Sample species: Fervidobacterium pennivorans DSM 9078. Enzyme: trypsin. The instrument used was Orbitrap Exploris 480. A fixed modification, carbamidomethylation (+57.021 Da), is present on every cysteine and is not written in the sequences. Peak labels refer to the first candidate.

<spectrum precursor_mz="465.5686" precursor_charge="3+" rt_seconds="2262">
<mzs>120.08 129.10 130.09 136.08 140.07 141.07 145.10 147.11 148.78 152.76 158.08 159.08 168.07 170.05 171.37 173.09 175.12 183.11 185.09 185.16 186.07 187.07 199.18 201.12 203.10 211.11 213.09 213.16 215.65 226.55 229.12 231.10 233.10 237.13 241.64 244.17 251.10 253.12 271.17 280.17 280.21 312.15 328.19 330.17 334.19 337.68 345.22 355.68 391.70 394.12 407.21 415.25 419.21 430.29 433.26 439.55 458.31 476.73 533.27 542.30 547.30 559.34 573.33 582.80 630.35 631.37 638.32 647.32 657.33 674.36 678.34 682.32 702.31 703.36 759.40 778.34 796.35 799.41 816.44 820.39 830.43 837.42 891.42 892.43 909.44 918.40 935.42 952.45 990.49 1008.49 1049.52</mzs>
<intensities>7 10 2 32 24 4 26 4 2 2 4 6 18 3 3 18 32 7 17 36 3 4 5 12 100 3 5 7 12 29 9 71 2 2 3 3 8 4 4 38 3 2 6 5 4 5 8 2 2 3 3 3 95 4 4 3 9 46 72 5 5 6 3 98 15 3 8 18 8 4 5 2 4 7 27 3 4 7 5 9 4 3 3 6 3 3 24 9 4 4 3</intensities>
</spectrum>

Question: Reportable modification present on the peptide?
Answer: Nope.

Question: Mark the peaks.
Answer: [(175.12, "y1+"), (430.29, "y3+"), (215.65, "y3++"), (559.34, "y4+"), (280.17, "y4++"), (674.36, "y5+"), (337.68, "y5++"), (837.42, "y6+"), (419.21, "y6++"), (952.45, "y7+"), (476.73, "y7++"), (533.27, "y8++"), (582.80, "y9++"), (647.32, "y10++"), (231.10, "b2+"), (330.17, "b3+"), (542.30, "y4-NH3+"), (271.17, "y4-H2O++"), (657.33, "y5-NH3+"), (820.39, "y6-NH3+"), (935.42, "y7-NH3+"), (638.32, "y10-H2O++"), (213.09, "b2-H2O+"), (312.15, "b3-H2O+"), (203.10, "a2+"), (185.16, "int(VI-CO)"), (201.12, "int(EV-CO)"), (211.11, "int(EV-H2O)"), (213.16, "int(VI)"), (229.12, "int(EV)"), (328.19, "int(VID)"), (394.12, "int(DYD)"), (136.08, "immonium Y")]

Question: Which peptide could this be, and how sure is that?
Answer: TEVIDYDEVRR (0.99)